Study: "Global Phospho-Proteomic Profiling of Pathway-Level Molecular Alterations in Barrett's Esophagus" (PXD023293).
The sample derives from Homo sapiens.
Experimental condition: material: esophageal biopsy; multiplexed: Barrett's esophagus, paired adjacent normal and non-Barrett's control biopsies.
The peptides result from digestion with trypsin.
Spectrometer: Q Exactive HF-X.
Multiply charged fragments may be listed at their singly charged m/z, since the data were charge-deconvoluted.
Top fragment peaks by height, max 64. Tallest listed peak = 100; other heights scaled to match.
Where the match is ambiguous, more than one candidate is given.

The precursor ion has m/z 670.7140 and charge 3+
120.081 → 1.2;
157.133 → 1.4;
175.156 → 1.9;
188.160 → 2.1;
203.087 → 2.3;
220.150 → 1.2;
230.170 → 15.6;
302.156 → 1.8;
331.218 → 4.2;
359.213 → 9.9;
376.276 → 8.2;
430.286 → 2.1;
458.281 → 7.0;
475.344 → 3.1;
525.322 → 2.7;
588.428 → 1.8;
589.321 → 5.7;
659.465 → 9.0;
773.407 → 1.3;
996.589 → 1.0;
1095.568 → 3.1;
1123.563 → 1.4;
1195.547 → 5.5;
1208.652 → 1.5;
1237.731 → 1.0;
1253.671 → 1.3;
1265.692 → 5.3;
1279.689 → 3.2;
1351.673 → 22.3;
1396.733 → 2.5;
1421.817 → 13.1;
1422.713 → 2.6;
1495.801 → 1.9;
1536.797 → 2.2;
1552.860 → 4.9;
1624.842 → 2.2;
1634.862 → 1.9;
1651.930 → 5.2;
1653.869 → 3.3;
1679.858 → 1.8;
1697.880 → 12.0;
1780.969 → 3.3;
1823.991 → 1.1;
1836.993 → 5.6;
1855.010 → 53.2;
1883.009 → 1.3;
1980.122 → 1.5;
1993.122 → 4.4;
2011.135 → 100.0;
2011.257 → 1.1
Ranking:
1) [TMT6plex]-EVMPSIQSLDALVK[TMT6plex] and a sodium ion in place of a proton (+21.982 Da), position not fixed by the fragments [0.90]
Protein: Gastrokine-1 (GKN1, Q9NS71); Residues: 89-102; Observed mass: 2009.120 Da
Peak annotations:
120.081 → 1.2 [?];
157.133 → 1.4 [?];
175.156 → 1.9 [?];
188.160 → 2.1 [?];
203.087 → 2.3 [?];
220.150 → 1.2 [?];
230.170 → 15.6 [cleaved tag];
302.156 → 1.8 [?];
331.218 → 4.2 [a(1)];
359.213 → 9.9 [b(1)];
376.276 → 8.2 [y(1)];
430.286 → 2.1 [a(2)];
458.281 → 7.0 [b(2)];
475.344 → 3.1 [y(2)];
525.322 → 2.7 [?];
588.428 → 1.8 [y(3)];
589.321 → 5.7 [b(3)];
659.465 → 9.0 [y(4)];
773.407 → 1.3 [b(5)];
996.589 → 1.0 [y(7)];
1095.568 → 3.1 [?];
1123.563 → 1.4 [?];
1195.547 → 5.5 [?];
1208.652 → 1.5 [?];
1237.731 → 1.0 [y(9)];
1253.671 → 1.3 [?];
1265.692 → 5.3 [?];
1279.689 → 3.2 [?];
1351.673 → 22.3 [b(10)];
1396.733 → 2.5 [?];
1421.817 → 13.1 [y(11)];
1422.713 → 2.6 [b(11)];
1495.801 → 1.9 [?];
1536.797 → 2.2 [?];
1552.860 → 4.9 [y(12)];
1624.842 → 2.2 [?];
1634.862 → 1.9 [b(13)];
1651.930 → 5.2 [y(13)];
1653.869 → 3.3 [?];
1679.858 → 1.8 [?];
1697.880 → 12.0 [?];
1780.969 → 3.3 [?];
1823.991 → 1.1 [?];
1836.993 → 5.6 [?];
1855.010 → 53.2 [?];
1883.009 → 1.3 [?];
1980.122 → 1.5 [?];
1993.122 → 4.4 [?];
2011.135 → 100.0 [?];
2011.257 → 1.1 [?]